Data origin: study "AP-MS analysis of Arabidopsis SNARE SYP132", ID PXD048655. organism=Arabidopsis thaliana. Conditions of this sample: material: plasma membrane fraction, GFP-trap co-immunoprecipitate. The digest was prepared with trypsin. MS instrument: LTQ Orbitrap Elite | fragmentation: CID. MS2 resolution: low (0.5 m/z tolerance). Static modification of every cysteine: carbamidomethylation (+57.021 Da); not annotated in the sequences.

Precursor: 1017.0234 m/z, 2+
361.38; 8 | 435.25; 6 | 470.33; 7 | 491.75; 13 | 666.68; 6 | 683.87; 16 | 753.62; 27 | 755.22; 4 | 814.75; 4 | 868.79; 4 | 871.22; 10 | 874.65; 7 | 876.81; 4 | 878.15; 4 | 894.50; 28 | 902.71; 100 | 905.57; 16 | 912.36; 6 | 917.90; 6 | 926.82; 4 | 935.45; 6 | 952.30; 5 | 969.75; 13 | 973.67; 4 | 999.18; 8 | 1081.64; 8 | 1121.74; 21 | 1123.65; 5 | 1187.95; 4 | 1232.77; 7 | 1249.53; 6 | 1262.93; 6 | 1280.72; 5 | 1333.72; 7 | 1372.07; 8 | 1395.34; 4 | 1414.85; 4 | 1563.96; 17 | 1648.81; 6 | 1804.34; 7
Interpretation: TQPSLSGLQGPTISPVYCK (high, 90%)
Molecular formula: C89H145N23O29S
Explained intensity: 55%
Bonds covered: 6 of 18
Order taken from the database: T1-Q2, P3-Q9, P11-I13, P15-V16, Y17-K19
Ion assignments: 470.33 [y3], 666.68 [y5], 753.62 [y6], 1121.74 [y10], 902.71 [y17^2+], 969.75 [b10], 1280.72 [b13], 1563.96 [b16], 1232.77 [y11-17], 894.50 [b9-18], 1262.93 [b13-18]